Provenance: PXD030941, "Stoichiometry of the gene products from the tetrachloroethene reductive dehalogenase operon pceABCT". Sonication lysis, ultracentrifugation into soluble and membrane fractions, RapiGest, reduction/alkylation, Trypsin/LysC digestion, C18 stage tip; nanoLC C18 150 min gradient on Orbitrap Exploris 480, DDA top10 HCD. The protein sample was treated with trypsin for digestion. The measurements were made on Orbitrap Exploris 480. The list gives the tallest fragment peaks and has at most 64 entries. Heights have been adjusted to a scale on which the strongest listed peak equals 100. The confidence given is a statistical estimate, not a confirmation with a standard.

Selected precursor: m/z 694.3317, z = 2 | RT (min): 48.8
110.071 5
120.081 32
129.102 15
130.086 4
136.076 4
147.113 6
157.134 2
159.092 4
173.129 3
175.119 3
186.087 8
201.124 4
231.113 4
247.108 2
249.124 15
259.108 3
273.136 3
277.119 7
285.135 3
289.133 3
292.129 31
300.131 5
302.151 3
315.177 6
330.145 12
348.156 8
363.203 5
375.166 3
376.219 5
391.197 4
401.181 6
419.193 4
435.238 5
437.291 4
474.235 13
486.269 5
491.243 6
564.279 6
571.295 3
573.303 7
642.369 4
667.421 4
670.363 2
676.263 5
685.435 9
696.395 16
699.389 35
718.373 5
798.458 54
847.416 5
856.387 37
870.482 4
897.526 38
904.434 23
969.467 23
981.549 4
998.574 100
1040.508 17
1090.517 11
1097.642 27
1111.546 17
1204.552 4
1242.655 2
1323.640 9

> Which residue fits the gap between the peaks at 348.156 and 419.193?
Delta = 71.037; match: alanine (A) (residue mass 71.037).

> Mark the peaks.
{"120.081": "immonium F", "129.102": "y1-H2O", "130.086": "y1-NH3", "136.076": "immonium Y", "147.113": "y1", "249.124": "a2", "259.108": "b2-H2O", "277.119": "b2", "330.145": "b3-H2O", "348.156": "b3", "401.181": "b4-H2O", "419.193": "b4", "435.238": "y3", "564.279": "y4", "856.387": "y6", "969.467": "y7", "1040.508": "y8", "1111.546": "y9"}

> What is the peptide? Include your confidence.
EFAAIYEEC[+57.0215]KK
Reliability: almost certain, 99%
Probably co-isolated: SGFVTVVGRPNAGK [z=2] - b3 292.129, b4 391.197, y5 486.269, y6 642.369, y7 699.389, y8 798.458, y9 897.526, y10 998.574, y11 1097.642, b13 1242.655